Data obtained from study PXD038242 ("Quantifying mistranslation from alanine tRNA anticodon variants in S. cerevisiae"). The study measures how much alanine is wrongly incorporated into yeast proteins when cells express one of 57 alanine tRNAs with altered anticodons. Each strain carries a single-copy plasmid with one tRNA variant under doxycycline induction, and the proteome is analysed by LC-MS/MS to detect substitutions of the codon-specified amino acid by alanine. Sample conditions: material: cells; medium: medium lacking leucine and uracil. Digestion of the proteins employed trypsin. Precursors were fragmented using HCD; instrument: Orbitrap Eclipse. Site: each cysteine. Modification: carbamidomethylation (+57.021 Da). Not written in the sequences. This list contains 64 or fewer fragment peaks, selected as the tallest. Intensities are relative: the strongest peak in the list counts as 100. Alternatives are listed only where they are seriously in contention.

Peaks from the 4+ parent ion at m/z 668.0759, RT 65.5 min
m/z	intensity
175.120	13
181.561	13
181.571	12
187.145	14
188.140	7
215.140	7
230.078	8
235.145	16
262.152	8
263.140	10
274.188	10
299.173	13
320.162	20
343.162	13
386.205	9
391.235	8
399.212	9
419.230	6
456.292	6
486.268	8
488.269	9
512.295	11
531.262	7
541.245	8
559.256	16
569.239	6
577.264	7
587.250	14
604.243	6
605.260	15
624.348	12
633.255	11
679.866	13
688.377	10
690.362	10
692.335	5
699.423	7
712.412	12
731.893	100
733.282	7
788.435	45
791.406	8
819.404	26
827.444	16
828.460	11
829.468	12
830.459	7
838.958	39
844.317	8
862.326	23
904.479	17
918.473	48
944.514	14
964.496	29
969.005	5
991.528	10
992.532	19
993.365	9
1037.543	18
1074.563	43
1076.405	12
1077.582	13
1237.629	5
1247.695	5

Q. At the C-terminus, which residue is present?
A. Arginine [R].

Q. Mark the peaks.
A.
175.120 → y1
187.145 → int(TI-CO)
215.140 → int(TI)
262.152 → y2
299.173 → int(QK[+42.0106])
386.205 → int(SQK[+42.0106])
399.212 → y3
488.269 → y12³⁺
512.295 → y4
604.243 → b6
624.348 → y10²⁺
679.866 → y11-NH3²⁺
688.377 → y11²⁺
712.412 → y6
731.893 → y12²⁺
733.282 → b7
788.435 → y13²⁺
827.444 → y7
838.958 → y14²⁺
844.317 → b8-H2O
862.326 → b8
904.479 → y15²⁺
964.496 → y8
969.005 → y16²⁺
993.365 → b9
1076.405 → b10-H2O
1077.582 → y9
1247.695 → y10

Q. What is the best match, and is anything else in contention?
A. VGACTDEEMTISQK[+42.0106]LHDSILHSR
Reliability: very high, 99%
Likely interfering peptide: VYGVVEMALAER/2 at m/z 668.85, with b2 263.140, b3 320.162, b4 419.230, y6 690.362, y7 819.404, y8 918.473, y10 1074.563, y11 1237.629